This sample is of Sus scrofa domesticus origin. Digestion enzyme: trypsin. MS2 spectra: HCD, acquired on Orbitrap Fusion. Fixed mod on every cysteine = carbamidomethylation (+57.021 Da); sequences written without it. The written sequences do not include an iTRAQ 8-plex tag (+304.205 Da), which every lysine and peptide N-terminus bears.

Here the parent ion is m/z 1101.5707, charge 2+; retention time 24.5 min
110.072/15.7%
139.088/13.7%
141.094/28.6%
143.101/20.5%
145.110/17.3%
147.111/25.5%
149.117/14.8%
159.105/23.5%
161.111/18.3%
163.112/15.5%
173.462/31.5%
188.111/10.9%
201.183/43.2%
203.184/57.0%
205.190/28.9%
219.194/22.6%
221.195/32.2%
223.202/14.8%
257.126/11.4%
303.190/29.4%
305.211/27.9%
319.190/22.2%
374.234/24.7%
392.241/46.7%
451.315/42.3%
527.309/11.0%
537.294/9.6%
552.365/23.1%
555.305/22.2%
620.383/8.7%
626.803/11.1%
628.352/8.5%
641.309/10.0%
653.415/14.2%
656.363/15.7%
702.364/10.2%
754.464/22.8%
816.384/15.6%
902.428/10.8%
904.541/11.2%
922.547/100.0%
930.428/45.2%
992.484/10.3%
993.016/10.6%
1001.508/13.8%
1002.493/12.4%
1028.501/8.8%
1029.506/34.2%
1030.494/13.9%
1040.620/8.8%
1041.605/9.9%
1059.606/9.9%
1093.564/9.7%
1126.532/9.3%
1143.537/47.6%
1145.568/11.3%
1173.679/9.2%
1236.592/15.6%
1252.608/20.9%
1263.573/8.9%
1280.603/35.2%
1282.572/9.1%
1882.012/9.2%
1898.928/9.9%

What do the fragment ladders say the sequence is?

The precursor appears at m/z 1101.5707 with charge 2+; its neutral mass is 2201.127 Da.

Take water plus a proton (19.018) as the start and read the y series from the C-terminus:
y1 451.315: +432.297 = K(+304.21)
y2 552.365: +101.050 = T
y3 653.415: +101.050 = T
y4 754.464: +101.049 = T
y6 922.547: +168.083 = a gap that could be A + P
y7 1059.606: +137.059 = H
From: last y ion; to: whole peptide (MH+); difference: 1142.53 = a gap that this step does not resolve

We read the b series from the N-terminus, starting from a proton (1.007):
b1 392.241: +391.234 = S with the terminal +304.21
b2 555.305: +163.064 = Y
b3 656.363: +101.058 = T
b4 816.384: +160.021 = C(+57.02)
b5 930.428: +114.044 = N
b6 1029.506: +99.078 = V
b7 1143.537: +114.031 = N
b8 1280.603: +137.066 = H

Combined: SYTCNVNH[gap 168.083]TTTK. These steps give only the mass of each gap.

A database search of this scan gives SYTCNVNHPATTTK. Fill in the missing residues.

- PA: calculated 168.090, observed 168.083
The whole peptide comes to 2201.136 Da, against 2201.127 measured.

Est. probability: 99%
Fragment assignments: 451.315 is y1 | 552.365 is y2 | 653.415 is y3 | 754.464 is y4 | 922.547 is y6 | 1059.606 is y7 | 392.241 is b1 | 555.305 is b2 | 656.363 is b3 | 816.384 is b4 | 930.428 is b5 | 1029.506 is b6 | 1143.537 is b7 | 1280.603 is b8 | 904.541 is y6-H2O | 1041.605 is y7-H2O | 537.294 is b2-H2O | 1126.532 is b7-NH3 | 1263.573 is b8-NH3 | 527.309 is a2 | 628.352 is a3 | 902.428 is a5 | 1001.508 is a6 | 1252.608 is a8 | 110.072 is H immonium | 305.211 is intact tag